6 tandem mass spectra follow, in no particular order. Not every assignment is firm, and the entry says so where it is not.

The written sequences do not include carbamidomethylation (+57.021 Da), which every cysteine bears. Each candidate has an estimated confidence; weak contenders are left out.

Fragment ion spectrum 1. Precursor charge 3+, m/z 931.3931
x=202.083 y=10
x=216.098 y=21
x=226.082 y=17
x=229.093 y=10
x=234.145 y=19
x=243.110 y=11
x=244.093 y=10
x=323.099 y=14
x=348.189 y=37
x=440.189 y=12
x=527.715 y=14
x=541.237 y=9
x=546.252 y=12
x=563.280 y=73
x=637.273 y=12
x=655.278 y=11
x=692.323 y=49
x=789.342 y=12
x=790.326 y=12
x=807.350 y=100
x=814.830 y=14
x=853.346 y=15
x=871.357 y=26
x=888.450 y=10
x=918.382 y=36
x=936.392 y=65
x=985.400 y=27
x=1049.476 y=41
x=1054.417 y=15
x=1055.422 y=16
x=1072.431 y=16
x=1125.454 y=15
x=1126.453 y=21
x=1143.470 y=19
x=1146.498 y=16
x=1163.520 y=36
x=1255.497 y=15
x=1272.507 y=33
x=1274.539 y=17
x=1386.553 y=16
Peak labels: 234.15 (y2), 348.19 (y3), 563.28 (y5), 692.32 (y6), 807.35 (y7), 936.39 (y8), 1049.48 (y9), 1163.52 (y10), 216.10 (b2), 440.19 (b4), 541.24 (b5), 655.28 (b6), 871.36 (b8), 985.40 (b9), 1072.43 (b10), 1143.47 (b11), 1272.51 (b12), 1386.55 (b13), 814.83 (b15^2+), 546.25 (y5-NH3), 789.34 (y7-H2O), 790.33 (y7-NH3), 918.38 (y8-H2O), 1146.50 (y10-NH3), 637.27 (b6-H2O), 853.35 (b8-H2O), 1054.42 (b10-H2O), 527.72 (b10-H2O^2+), 1125.45 (b11-H2O), 202.08 (internal NS), 226.08 (internal EN-H2O), 229.09 (internal NN), 243.11 (internal NQ), 244.09 (internal EN), 1055.42 (b10-H2O 13C), 1126.45 (b11-H2O 13C)
Assignment: TNSHTNSENSAENNQNLEN(+0.98)ESQNSK with an M+1 precursor (prob. 98%)
Modifications: deamidation on N19 | Share of listed intensity explained: 94% | Order taken from the database: T1-N2, S3-H4, S7-E8, N14-Q15, S21-Q22, S24-K25

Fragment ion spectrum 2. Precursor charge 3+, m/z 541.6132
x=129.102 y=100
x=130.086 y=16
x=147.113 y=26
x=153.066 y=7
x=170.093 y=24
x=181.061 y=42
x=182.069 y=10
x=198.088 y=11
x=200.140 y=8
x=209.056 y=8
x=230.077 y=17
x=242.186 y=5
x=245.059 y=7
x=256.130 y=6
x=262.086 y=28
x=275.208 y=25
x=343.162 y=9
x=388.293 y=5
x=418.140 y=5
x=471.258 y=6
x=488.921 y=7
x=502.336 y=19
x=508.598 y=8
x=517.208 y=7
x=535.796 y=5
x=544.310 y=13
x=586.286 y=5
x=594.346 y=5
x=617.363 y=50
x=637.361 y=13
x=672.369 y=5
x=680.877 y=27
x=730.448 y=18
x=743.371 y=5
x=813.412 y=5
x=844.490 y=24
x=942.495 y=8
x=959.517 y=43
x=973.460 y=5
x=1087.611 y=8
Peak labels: 147.11 (y1), 275.21 (y2), 388.29 (y3), 502.34 (y4), 617.36 (y5), 730.45 (y6), 844.49 (y7), 959.52 (y8), 1087.61 (y9), 544.31 (y9^2+), 637.36 (y11^2+), 680.88 (y12^2+), 262.09 (b2), 129.10 (y1-H2O), 130.09 (y1-NH3), 942.50 (y8-NH3), 471.26 (y8-H2O^2+), 535.80 (y9-NH3^2+), 672.37 (y12-NH3^2+), 198.09 (b2-CH4SO), 245.06 (b2-NH3), 418.14 (b4-H2O), 517.21 (b5-H2O), 230.08 (internal N(+0.98)N), 242.19 (internal IK), 343.16 (internal N(+0.98)NI)
Assignment: NM(+15.99)SSVKN(+0.98)NIDNIKK with an M+1 precursor (prob. 90%); alternatively NM(+15.99)SSVKNN(+0.98)IDNIKK with an M+1 precursor (prob. 5%)
The site of the modification is ambiguous.
Modifications: oxidation on M2 and deamidation on N7 | Share of listed intensity explained: 77% | Order taken from the database: N1-M2, S4-V5

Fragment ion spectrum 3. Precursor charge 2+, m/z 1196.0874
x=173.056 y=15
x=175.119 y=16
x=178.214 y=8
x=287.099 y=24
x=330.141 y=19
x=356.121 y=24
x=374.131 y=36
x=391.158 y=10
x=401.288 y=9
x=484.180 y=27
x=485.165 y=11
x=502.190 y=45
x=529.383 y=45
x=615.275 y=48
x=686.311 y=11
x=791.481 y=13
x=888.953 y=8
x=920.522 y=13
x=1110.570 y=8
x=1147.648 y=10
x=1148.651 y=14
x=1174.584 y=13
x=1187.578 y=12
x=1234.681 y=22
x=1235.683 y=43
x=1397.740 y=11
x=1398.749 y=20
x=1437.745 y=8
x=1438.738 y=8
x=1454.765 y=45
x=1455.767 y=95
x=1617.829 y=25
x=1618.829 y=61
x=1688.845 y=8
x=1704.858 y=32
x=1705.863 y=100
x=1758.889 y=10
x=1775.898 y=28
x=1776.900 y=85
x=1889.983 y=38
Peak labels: none
Assignment: not identified

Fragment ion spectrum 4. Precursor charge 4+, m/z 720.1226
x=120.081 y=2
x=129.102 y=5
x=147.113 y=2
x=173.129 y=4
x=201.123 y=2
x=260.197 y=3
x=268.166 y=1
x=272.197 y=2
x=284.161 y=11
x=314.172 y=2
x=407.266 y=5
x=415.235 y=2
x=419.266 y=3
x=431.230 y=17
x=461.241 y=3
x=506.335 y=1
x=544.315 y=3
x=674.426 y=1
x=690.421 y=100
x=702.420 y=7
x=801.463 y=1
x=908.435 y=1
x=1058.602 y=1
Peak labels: none
Assignment: no confident match

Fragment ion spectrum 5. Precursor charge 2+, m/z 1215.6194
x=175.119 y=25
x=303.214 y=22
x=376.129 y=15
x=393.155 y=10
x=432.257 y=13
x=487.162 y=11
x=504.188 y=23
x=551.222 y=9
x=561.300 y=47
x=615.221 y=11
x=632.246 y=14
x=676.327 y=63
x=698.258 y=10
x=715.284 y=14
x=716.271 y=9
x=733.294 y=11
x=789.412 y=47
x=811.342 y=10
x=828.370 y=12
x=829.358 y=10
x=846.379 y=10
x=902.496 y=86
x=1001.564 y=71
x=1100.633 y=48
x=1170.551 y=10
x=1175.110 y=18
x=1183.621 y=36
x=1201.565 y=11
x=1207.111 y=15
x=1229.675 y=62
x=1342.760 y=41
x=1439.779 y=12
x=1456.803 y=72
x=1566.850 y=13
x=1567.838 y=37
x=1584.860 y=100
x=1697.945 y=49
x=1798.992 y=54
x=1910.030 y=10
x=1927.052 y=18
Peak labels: 175.12 (y1), 303.21 (y2), 432.26 (y3), 561.30 (y4), 676.33 (y5), 789.41 (y6), 902.50 (y7), 1001.56 (y8), 1100.63 (y9), 1229.68 (y10), 1342.76 (y11), 1456.80 (y12), 1584.86 (y13), 1697.95 (y14), 1798.99 (y15), 1927.05 (y16), 376.13 (b4), 504.19 (b5), 632.25 (b6), 733.29 (b7), 846.38 (b8), 1201.57 (b11), 1439.78 (y12-NH3), 1566.85 (y13-H2O), 1567.84 (y13-NH3), 1910.03 (y16-NH3), 487.16 (b5-NH3), 615.22 (b6-NH3), 715.28 (b7-H2O), 716.27 (b7-NH3), 828.37 (b8-H2O), 829.36 (b8-NH3), 1183.62 (precursor-CH4SO^2+), 1207.11 (precursor-NH3^2+)
Assignment: M(+15.99)GGNQQTIQNLEVVLIDEEKR (prob. 98%)
Modifications: oxidation on M1 | Share of listed intensity explained: 94% | Order taken from the database: M1-N4

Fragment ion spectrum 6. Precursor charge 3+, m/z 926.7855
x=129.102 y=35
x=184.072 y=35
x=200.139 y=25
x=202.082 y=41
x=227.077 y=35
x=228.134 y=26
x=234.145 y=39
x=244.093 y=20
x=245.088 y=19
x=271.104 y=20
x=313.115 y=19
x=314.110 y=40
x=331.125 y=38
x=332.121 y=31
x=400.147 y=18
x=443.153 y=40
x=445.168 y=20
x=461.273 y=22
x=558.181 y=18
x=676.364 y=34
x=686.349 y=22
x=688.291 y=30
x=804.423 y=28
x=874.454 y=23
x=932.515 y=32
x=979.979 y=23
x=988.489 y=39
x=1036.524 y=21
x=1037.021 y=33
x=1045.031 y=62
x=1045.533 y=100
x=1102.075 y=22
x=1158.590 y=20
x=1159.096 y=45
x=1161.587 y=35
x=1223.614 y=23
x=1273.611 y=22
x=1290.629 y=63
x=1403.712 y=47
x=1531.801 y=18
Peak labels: none
Assignment: unknown

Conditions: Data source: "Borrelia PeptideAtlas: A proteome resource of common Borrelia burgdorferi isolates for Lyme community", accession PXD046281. Derived from Borreliella burgdorferi. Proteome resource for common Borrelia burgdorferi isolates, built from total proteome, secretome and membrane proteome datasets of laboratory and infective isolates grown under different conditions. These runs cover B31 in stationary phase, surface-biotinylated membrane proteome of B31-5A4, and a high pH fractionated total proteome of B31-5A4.